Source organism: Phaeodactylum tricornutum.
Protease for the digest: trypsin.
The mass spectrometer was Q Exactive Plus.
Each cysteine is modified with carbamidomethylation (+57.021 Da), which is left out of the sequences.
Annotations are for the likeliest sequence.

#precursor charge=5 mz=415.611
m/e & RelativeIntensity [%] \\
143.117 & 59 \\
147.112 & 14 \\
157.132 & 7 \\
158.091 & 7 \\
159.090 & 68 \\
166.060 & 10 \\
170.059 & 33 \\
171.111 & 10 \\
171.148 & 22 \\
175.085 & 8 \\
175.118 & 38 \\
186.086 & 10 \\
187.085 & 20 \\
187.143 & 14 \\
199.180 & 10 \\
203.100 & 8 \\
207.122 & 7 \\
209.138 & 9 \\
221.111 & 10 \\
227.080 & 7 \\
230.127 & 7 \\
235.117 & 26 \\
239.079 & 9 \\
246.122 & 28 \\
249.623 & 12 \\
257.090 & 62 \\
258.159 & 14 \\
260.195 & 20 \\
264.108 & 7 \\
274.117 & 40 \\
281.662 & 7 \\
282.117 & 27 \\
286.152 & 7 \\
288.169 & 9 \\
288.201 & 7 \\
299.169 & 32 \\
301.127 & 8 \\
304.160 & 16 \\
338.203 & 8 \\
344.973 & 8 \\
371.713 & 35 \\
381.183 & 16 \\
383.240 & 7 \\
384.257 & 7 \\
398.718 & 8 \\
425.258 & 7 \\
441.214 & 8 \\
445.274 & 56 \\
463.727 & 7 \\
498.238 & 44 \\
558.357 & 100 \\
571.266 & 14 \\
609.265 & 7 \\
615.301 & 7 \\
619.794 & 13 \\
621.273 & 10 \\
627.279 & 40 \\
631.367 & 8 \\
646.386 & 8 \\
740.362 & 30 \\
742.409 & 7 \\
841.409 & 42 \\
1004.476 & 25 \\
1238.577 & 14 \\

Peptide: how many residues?
A total of 18 residues.

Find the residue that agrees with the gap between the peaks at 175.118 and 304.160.
The spacing comes out at 129.042. That corresponds to glutamate (E), residue mass 129.043.

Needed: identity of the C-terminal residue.
R (arginine).

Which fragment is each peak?
* 175.118 = y1 +R
* 304.160 = y2 +E
* 441.214 = y3 +H
* 221.111 = y3++
* 498.238 = y4 +G
* 249.623 = y4++
* 627.279 = y5 +E
* 740.362 = y6 +L
* 841.409 = y7 +T
* 1004.476 = y8 +Y
* 571.266 = y9++ +H
* 381.183 = y9+++
* 1238.577 = y10 +P
* 619.794 = y10++
* 286.152 = b2 +VW
* 158.091 = y1-NH3
* 609.265 = y5-H2O
* 258.159 = a2
* 264.108 = internal-GSH-H2O
* 282.117 = internal-GSH
* 159.090 = imm. W

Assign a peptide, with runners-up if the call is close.
VWGLGSHVPHYTLEGHER
How sure: 99%
Other contenders: n/a

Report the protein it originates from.
Beta'-coat protein (PTTT1_LOCUS12462, A0A8J9X1M2), residues 168 to 185.

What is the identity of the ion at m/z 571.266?
The ion at m/z 571.266 is y9++, corresponding to the last 9 residues (HYTLEGHER), charge 2+.

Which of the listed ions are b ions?
b2.